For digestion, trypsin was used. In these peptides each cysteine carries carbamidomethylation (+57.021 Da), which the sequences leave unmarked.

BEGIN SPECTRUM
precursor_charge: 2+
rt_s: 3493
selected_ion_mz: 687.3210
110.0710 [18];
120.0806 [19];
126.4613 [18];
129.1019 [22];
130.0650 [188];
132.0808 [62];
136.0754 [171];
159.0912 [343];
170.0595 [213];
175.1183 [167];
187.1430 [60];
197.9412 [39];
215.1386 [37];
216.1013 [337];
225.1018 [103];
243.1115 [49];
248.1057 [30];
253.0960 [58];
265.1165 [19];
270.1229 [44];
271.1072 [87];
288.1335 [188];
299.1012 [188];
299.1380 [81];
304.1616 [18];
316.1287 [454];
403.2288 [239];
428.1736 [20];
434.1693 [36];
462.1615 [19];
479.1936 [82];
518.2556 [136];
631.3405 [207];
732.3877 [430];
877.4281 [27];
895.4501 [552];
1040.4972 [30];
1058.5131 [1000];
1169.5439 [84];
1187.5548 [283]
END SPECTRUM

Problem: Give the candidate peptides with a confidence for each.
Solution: {"WEYYTLDVER": "99%"}

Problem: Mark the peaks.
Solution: {"136.08": "immonium Y", "159.09": "immonium W", "175.12": "y(1)", "187.14": "internal TL-CO", "215.14": "internal TL", "265.12": "internal YT", "288.13": "a(2)", "304.16": "y(2)", "316.13": "b(2)", "403.23": "y(3)", "479.19": "b(3)", "518.26": "y(4)", "631.34": "y(5)", "732.39": "y(6)", "895.45": "y(7)", "1040.50": "y(8)-H2O", "1058.51": "y(8)", "1169.54": "y(9)-H2O", "1187.55": "y(9)"}

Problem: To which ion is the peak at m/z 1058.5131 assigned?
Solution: m/z 1058.5131, ion y(8), the last 8 residues (YYTLDVER), charge 1+.

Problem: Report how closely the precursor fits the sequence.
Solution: That is an error of -1.8 ppm, since the calculated m/z is 687.3222.

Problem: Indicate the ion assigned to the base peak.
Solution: The ion observed at m/z 1058.5131 is y(8). It represents the last 8 residues (YYTLDVER), charge 1+.